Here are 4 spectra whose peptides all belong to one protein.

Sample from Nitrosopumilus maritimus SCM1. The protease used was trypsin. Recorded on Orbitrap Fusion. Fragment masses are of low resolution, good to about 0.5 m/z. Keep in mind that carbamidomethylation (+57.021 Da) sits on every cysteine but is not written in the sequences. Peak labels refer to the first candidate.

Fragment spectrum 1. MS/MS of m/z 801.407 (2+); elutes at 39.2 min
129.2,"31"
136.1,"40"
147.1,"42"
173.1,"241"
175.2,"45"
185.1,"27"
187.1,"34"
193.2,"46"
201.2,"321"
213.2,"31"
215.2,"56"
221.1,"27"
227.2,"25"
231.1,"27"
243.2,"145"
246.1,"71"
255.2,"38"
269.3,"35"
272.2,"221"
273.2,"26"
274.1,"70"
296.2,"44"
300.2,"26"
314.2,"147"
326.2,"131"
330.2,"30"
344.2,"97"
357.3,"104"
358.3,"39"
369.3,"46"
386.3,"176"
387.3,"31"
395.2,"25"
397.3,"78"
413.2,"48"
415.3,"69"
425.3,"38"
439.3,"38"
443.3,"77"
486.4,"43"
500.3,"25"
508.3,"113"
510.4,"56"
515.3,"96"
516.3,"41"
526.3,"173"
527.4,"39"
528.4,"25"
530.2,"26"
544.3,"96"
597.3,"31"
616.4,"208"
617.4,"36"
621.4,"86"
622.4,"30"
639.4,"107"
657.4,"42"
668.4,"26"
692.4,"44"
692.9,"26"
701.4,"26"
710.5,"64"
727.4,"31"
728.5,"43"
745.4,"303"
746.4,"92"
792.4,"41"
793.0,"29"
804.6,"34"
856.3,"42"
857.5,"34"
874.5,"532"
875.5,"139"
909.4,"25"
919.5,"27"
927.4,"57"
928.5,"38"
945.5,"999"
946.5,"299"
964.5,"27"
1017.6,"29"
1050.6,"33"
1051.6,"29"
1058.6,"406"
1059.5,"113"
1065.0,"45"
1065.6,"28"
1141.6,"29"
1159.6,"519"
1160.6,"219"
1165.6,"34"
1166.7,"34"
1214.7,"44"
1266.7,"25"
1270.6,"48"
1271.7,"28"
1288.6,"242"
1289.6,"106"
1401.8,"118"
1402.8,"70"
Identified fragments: 173.1 (a2), 175.2 (y1), 201.2 (b2), 255.2 (y2-NH3), 272.2 (y2), 296.2 (b3-H2O), 314.2 (b3), 369.3 (y3-NH3), 386.3 (y3), 387.3 (y3 M+1), 415.3 (a4), 425.3 (b4-H2O), 443.3 (b4), 515.3 (y4), 526.3 (b5-H2O), 544.3 (b5), 616.4 (y5), 617.4 (y5 M+1), 639.4 (b6-H2O), 657.4 (b6), 701.4 (y12^2), 710.5 (b7-H2O), 727.4 (y6-H2O), 728.5 (b7), 745.4 (y6), 746.4 (y6 M+1), 874.5 (y7), 875.5 (y7 M+1), 927.4 (y8-H2O), 945.5 (y8), 946.5 (y8 M+1), 1058.6 (y9), 1059.5 (y9 M+1), 1141.6 (y10-H2O), 1159.6 (y10), 1160.6 (y10 M+1), 1270.6 (y11-H2O), 1288.6 (y11), 1289.6 (y11 M+1), 1401.8 (y12), 1402.8 (y12 M+1)
Proposed peptides:
  SILETLAEETENPR (prob. 99%)

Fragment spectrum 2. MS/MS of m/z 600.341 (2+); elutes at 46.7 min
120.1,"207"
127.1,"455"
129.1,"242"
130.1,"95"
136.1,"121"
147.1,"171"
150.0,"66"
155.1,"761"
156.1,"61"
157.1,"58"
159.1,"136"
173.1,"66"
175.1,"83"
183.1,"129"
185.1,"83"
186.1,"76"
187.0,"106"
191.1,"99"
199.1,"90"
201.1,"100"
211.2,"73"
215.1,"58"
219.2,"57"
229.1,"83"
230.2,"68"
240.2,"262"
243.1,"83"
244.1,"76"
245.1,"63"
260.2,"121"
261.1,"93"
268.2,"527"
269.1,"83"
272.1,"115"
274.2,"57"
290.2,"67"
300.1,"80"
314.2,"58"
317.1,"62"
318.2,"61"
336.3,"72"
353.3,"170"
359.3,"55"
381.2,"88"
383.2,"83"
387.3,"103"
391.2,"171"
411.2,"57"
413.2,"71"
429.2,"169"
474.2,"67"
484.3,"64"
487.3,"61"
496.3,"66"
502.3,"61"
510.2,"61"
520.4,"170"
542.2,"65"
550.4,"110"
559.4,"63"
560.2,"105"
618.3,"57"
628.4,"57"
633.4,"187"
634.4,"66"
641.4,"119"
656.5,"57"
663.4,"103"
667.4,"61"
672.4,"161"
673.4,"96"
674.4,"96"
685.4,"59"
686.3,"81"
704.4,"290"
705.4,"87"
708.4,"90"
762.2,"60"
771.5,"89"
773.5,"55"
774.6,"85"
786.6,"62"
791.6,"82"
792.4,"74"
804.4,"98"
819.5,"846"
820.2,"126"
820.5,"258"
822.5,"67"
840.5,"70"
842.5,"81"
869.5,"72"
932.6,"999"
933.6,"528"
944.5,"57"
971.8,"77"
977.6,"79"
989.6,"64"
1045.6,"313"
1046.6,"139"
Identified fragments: 127.1 (a2), 129.1 (y1-H2O), 147.1 (y1), 155.1 (b2), 240.2 (a3), 260.2 (y2), 268.2 (b3), 353.3 (a4), 381.2 (b4), 391.2 (y3), 496.3 (b5), 502.3 (y4-H2O), 520.4 (y4), 633.4 (y5), 634.4 (y5 M+1), 704.4 (y6), 705.4 (y6 M+1), 819.5 (y7), 932.6 (y8), 933.6 (y8 M+1), 1045.6 (y9), 1046.6 (y9 M+1)
Proposed peptides:
  GPIIDAIEMLK (prob. 99%)

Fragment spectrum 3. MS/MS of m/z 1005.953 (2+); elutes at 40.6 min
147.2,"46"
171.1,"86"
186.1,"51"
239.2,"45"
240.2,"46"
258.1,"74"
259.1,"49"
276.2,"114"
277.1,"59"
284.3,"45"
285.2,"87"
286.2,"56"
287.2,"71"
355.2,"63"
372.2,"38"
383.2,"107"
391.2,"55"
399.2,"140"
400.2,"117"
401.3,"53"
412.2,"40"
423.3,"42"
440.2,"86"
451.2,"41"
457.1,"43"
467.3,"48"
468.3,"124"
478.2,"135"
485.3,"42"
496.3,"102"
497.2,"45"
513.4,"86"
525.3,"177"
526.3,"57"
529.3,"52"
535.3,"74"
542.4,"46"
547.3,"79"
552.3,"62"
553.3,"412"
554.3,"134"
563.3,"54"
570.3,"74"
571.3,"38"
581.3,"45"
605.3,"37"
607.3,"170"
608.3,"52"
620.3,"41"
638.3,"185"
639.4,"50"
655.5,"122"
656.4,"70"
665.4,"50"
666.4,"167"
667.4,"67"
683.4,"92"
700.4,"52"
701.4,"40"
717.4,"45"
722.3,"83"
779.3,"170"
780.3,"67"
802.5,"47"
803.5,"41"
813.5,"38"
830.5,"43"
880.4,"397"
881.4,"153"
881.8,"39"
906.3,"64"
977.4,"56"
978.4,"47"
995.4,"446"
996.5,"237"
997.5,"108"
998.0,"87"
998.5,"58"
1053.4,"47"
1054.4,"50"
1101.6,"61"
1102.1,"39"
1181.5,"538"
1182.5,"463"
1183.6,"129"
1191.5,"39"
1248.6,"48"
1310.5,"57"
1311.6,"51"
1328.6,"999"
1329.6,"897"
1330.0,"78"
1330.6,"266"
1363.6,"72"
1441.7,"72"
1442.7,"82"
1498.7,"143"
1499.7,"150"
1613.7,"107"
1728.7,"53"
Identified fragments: 147.2 (y1), 171.1 (b2), 258.1 (y2-H2O), 276.2 (y2), 284.3 (b3), 391.2 (y3), 399.2 (b4), 478.2 (y4), 485.3 (a5), 496.3 (b5-NH3), 497.2 (b5-NH3 M+1), 513.4 (b5), 542.4 (a6), 552.3 (b6-H2O), 553.3 (b6-NH3), 554.3 (b6-NH3 M+1), 570.3 (b6), 607.3 (y5), 608.3 (y5 M+1), 655.5 (a7), 665.4 (b7-H2O), 666.4 (b7-NH3), 667.4 (b7-NH3 M+1), 683.4 (b7), 722.3 (y6), 779.3 (y7), 780.3 (y7 M+1), 802.5 (a8), 813.5 (b8-NH3), 830.5 (b8), 880.4 (y8), 881.4 (y8 M+1), 977.4 (y9-H2O), 995.4 (y9), 996.5 (y9 M+1), 1181.5 (y10), 1182.5 (y10 M+1), 1310.5 (y11-H2O), 1328.6 (y11), 1329.6 (y11 M+1), 1441.7 (y12), 1498.7 (y13), 1499.7 (y13 M+1)
Proposed peptides:
  LGLDNGIFWDTGDESDEK (prob. 99%)

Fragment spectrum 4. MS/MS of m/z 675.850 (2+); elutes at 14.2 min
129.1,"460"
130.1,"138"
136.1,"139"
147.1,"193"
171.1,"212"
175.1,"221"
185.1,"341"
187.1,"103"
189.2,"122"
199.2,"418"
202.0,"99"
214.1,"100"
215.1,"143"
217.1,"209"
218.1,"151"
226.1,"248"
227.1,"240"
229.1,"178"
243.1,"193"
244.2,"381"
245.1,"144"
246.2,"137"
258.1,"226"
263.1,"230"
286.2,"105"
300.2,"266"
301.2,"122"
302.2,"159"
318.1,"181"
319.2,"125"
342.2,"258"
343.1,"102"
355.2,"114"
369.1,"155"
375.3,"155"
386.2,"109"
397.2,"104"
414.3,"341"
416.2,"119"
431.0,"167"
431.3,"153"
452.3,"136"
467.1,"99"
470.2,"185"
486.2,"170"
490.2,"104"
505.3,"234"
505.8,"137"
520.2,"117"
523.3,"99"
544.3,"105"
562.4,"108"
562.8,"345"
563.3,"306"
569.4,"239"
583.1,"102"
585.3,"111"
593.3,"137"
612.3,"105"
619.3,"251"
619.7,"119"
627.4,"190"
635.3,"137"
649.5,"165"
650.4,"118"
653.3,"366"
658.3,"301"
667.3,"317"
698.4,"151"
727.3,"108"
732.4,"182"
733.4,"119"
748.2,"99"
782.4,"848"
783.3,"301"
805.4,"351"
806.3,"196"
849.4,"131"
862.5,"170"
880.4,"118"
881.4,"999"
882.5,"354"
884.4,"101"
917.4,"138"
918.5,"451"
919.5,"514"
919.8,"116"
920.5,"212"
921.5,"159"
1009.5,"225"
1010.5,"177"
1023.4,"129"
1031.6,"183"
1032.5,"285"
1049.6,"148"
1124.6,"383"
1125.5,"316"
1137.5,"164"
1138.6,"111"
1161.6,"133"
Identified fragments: 136.1 (Imm-Y), 175.1 (y1), 199.2 (a2), 286.2 (y2-H2O), 342.2 (b3), 452.3 (b4-H2O), 467.1 (y3), 470.2 (b4), 505.3 (y8^2), 562.8 (y9^2), 569.4 (b5), 619.3 (y10^2), 635.3 (y5-H2O), 653.3 (y5), 667.3 (precursor-H2O^2), 698.4 (b6), 782.4 (y6), 783.3 (y6 M+1), 881.4 (y7), 882.5 (y7 M+1), 1009.5 (y8), 1010.5 (y8 M+1), 1124.6 (y9), 1125.5 (y9 M+1)
Proposed peptides:
  LLDKVEGEYER (prob. 99%)

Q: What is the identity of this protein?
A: Pyruvate flavodoxin/ferredoxin oxidoreductase domain protein (Nmar_0413, A9A5B0).

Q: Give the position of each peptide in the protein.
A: SILETLAEETENPR (152-165), LLDKVEGEYER (439-449), LGLDNGIFWDTGDESDEK (463-480), GPIIDAIEMLK (532-542).

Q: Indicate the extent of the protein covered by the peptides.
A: 8% of the sequence (54 out of 636 residues).